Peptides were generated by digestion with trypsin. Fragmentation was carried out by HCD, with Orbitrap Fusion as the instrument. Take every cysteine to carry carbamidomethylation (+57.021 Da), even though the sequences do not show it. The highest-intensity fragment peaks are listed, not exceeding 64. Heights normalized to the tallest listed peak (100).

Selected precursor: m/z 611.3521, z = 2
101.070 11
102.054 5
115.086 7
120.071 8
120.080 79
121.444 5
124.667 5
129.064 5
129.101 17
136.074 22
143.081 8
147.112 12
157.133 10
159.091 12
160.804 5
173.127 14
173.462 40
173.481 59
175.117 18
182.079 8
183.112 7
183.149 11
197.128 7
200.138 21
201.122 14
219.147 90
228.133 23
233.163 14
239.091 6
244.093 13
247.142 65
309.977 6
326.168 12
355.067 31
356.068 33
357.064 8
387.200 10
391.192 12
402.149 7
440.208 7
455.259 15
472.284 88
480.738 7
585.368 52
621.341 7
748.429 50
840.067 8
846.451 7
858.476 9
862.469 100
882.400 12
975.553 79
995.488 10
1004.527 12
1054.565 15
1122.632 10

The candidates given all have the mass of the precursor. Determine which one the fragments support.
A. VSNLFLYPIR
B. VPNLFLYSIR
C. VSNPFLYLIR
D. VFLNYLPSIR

D. Matched b and y ions by option: 2 for A, 3 for B, 2 for C and 7 for D.

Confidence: 99%
Annotated peaks:
- immonium F, 120.080
- immonium Y, 136.074
- internal SI-CO, 173.127
- y1+, 175.117
- internal SI-H2O, 183.112
- internal LN-CO, 200.138
- internal SI, 201.122
- a2+, 219.147
- internal LN, 228.133
- b2+, 247.142
- internal LNY, 391.192
- y4-NH3+, 455.259
- y4+, 472.284
- y5+, 585.368
- y6+, 748.429
- y7+, 862.469
- y8+, 975.553